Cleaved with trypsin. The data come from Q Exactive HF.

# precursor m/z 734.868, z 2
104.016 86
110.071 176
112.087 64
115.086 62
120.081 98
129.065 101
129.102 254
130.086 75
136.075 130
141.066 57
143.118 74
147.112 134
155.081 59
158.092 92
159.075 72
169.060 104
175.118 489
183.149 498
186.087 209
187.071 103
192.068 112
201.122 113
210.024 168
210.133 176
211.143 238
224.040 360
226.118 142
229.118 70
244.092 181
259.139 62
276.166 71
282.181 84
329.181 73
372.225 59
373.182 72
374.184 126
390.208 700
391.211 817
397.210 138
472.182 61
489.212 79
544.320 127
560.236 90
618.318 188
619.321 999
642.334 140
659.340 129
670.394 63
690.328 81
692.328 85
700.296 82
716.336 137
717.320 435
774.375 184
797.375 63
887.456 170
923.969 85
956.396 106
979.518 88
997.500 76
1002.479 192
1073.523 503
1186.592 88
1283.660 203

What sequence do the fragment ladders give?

The neutral mass of the precursor (m/z 734.868, 2+) is 1467.721 Da.

y fragments, read from the C-terminus, starting with one water and one proton (19.018):
y1 175.118: +156.100 = R
y(n) 544.320: +369.202 = a stretch of undetermined residues
y(n) 659.340: +115.020 = D
y(n) 774.375: +115.035 = D
y(n) 887.456: +113.081 = L/I
y(n) 1002.479: +115.023 = D
y(n) 1073.523: +71.044 = A
y(n) 1186.592: +113.069 = L/I
y(n) 1283.660: +97.068 = P
Going from the last y ion to the whole peptide (MH+): 185.07 = a gap that may be A + N, or G + Q (this step gives no order)

Putting the steps together: (185.07 Da)PLADLDD(369.202 Da)R. This is not a full sequence. I and L are not distinguished.

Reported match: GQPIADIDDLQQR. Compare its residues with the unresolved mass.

- GQ: calculated 185.080, observed 185.07
- LQQ: calculated 369.201, observed 369.202
Total: 1467.732 Da calculated, 1467.721 Da from the precursor.

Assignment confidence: fairly confident, 90%
Interpreted peaks:
| m/z | ion |
|---|---|
| 112.087 | immonium R-NH3 |
| 158.092 | a2 |
| 169.060 | b2-NH3 |
| 175.118 | y1 |
| 186.087 | b2 |
| 282.181 | internal PIA |
| 397.210 | internal PIAD |
| 544.320 | y4 |
| 642.334 | y11²⁺ |
| 659.340 | y5 |
| 774.375 | y6 |
| 887.456 | y7 |
| 1002.479 | y8 |
| 1073.523 | y9 |
| 1186.592 | y10 |
| 1283.660 | y11 |